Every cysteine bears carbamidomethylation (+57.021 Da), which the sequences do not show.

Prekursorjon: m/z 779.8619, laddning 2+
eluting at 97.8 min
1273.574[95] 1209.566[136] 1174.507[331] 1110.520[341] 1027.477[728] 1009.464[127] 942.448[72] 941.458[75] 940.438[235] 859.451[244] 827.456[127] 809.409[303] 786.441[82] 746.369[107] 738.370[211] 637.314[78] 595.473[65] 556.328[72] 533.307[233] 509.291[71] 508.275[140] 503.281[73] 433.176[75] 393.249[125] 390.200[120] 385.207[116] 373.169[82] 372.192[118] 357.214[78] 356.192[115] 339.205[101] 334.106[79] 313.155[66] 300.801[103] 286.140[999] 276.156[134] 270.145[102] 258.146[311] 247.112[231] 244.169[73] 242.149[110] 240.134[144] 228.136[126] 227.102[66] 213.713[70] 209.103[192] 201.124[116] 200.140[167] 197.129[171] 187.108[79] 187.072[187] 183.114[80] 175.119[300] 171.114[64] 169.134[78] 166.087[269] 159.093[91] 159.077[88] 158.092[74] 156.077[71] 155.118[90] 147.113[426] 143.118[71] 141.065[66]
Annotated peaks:
- y(1), 147.113
- a(2), 159.077
- b(2), 187.072
- int. VM[+15.9949], 247.112
- a(3), 258.146
- b(3), 286.140
- a(4), 357.214
- b(4), 385.207
- y(3), 393.249
- int. MATE, 433.176
- y(4), 508.275
- y(5), 637.314
- y(6), 738.370
- y(7), 809.409
- y(8), 940.438
- y(9)-H2O, 1009.464
- y(9), 1027.477
- y(10), 1174.507
- y(11), 1273.574
Possible sequences:
1) ADVVM[+15.9949]SMATEDFVK	high
Formula: C66H107N15O24S2
Monoisotopic mass: 1557.7055 Da
Precursor mass error: +2.4 ppm
Explained intensity: 48%
Backbone bonds with an ion: 11 of 13
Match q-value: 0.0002
Precursor neutral mass: 1557.709 Da
Order not shown by the fragments: A1-D2, F12-V13

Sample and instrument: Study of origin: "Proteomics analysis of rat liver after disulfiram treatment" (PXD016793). Origin (species): Rattus norvegicus. The sample: strain: Sprague-Dawley; material: liver; treatment: none (standard diet alone); dose: 0 mg/kg body weight; medium: standard diet; time: 12 weeks. Proteolytic enzyme: trypsin. MS2 spectra: HCD, acquired on Q Exactive.